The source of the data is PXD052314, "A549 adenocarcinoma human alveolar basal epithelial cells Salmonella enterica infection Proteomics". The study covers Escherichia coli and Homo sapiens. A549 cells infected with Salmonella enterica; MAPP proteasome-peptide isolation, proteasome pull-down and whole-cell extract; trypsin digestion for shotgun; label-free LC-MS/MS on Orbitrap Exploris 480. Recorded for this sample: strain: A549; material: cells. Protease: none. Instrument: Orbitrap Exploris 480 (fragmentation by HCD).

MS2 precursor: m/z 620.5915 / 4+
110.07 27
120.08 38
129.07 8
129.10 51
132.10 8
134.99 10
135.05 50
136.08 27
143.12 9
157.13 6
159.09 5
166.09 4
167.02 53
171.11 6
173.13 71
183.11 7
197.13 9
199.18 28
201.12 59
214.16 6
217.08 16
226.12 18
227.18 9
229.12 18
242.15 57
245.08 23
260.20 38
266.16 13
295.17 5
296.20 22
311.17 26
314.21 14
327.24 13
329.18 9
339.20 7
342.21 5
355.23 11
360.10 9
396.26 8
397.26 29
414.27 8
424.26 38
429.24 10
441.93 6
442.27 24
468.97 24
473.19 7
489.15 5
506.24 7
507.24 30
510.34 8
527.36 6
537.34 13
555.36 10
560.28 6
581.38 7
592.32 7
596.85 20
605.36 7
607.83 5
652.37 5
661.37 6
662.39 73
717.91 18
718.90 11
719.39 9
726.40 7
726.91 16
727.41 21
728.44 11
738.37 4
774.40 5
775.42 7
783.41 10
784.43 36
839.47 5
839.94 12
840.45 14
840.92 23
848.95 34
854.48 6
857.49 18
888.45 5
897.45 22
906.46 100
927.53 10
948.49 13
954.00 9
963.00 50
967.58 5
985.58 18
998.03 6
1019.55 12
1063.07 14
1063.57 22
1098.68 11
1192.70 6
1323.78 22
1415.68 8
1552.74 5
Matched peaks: {"y1+ +L": 132.10, "y2+ +K": 260.20, "y3+ +H": 397.26, "y4+ +L": 510.34, "y5+ +A": 581.38, "y6+ +F": 728.44, "y7+ +E": 857.49, "y8+ +K": 985.58, "y9+ +L": 1098.68, "y11+ +PQ": 1323.78, "y11++": 662.39, "y11+++": 441.93, "y12++ +E": 726.91, "y13++ +D": 784.43, "y14++ +E": 848.95, "y15++ +D": 906.46, "y16++ +L": 963.00, "y17++ +L": 1019.55, "y18++ +S": 1063.07, "b2+ +AG": 129.07, "b3+ +I": 242.15, "b4+ +I": 355.23, "b5+ +S": 442.27, "y7-H2O+": 839.47, "y7-NH3+": 840.45, "y8-H2O+": 967.58, "y12-H2O++": 717.91, "y13-H2O++": 775.42, "y14-H2O++": 839.94, "y15-H2O++": 897.45, "y16-H2O++": 954.00, "b5-H2O+": 424.26, "b6-H2O+": 537.34, "a3+": 214.16, "a4+": 327.24, "a5+": 414.27, "internal GI-CO": 143.12, "internal GI": 171.11, "internal IS-CO": 173.13, "internal IS-H2O": 183.11, "internal II-CO": 199.18, "internal IS": 201.12, "internal DE-CO": 217.08, "internal PQ": 226.12, "internal II": 227.18, "internal LD": 229.12, "internal DE": 245.08, "internal HK": 266.16, "internal IIS-H2O": 296.20, "internal IIS": 314.21, "internal PQL": 339.20, "internal DED": 360.10, "internal SLLD": 429.24, "internal DEDE": 489.15, "immonium H": 110.07, "immonium F": 120.08, "y12++ iso1": 727.41, "y18++ iso1": 1063.57}
Candidate: AGIISLLDEDEPQLKEFALHKL, probability 99%
Formula: C113H183N27O35; Precursor error: -0.0 ppm; Bonds covered: 19 of 21; Protein's organism: Homo sapiens; Neutral mass: 2478.337 Da; Residues whose order the peaks leave open: A1-G2, P12-Q13